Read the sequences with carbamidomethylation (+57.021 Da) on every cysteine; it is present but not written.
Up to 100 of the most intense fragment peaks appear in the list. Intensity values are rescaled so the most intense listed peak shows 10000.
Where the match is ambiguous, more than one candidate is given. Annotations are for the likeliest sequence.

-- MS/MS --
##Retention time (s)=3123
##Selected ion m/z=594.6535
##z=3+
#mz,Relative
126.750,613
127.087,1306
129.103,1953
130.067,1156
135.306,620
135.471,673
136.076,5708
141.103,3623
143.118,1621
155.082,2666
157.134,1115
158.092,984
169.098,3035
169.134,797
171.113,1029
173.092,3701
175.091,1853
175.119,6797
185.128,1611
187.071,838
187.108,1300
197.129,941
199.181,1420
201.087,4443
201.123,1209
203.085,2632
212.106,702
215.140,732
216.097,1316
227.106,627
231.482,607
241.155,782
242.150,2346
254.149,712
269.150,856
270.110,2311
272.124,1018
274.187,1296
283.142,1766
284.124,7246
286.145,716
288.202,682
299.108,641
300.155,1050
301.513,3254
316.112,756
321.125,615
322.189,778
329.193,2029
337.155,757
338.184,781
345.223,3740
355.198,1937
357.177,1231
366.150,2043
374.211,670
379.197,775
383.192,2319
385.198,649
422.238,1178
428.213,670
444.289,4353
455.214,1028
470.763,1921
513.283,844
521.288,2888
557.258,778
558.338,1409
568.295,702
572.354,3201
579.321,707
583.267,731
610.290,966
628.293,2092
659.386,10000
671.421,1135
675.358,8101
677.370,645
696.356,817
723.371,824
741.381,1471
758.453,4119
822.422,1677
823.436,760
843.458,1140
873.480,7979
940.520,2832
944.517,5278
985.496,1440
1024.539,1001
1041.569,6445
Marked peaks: 175.119 = y1 +R; 274.187 = y2 +V; 345.223 = y3 +A; 444.289 = y4 +V; 572.354 = y5 +Q; 659.386 = y6 +S; 758.453 = y7 +V; 873.480 = y8 +D; 944.517 = y9 +A; 1041.569 = y10 +P; 521.288 = y10++; 201.087 = b2 +AE; 272.124 = b3 +A; 628.293 = b7; 741.381 = b8 +L; 158.092 = y1-NH3; 1024.539 = y10-NH3; 610.290 = b7-H2O; 723.371 = b8-H2O; 173.092 = a2; 141.103 = int. PA-CO; 143.118 = int. GL-CO; 157.134 = int. LA-CO; 169.098 = int. PA; 171.113 = int. GL; 185.128 = int. LA; 187.071 = int. AD; 187.108 = int. VS; 216.097 = int. SQ; 242.150 = int. LAG; 284.124 = int. PAD; 300.155 = int. ADL; 316.112 = int. EAD; 357.177 = int. DLAG; 383.192 = int. PADV
Suggested sequence: AEADLAGLPADVSQVAVR
How sure: confident
Alternative assignments: nothing close
Modifications: none
Elemental formula: C76H128N22O27
Calculated monoisotopic mass: 1780.9319 Da
Precursor mass error: +3.8 ppm
Matched intensity: 57%
Backbone bonds with an ion: 13 of 17

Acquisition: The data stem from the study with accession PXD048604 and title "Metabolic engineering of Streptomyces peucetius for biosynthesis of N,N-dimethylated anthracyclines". Organism(s): Streptomyces peucetius subsp. caesius. The industrial Streptomyces peucetius strain G001 was engineered with aclarubicin and rhodomycin pathway genes and a dnrS deletion to produce N,N-dimethylated anthracyclines. Label-free quantitative proteomics of the engineered strain MAG304, grown in E1 medium and harvested after 2, 3 or 4 days, was used to check whether the P450 DoxA is abundant enough. Digestion: trypsin. Fragmentation was carried out by HCD, with Q Exactive HF as the instrument.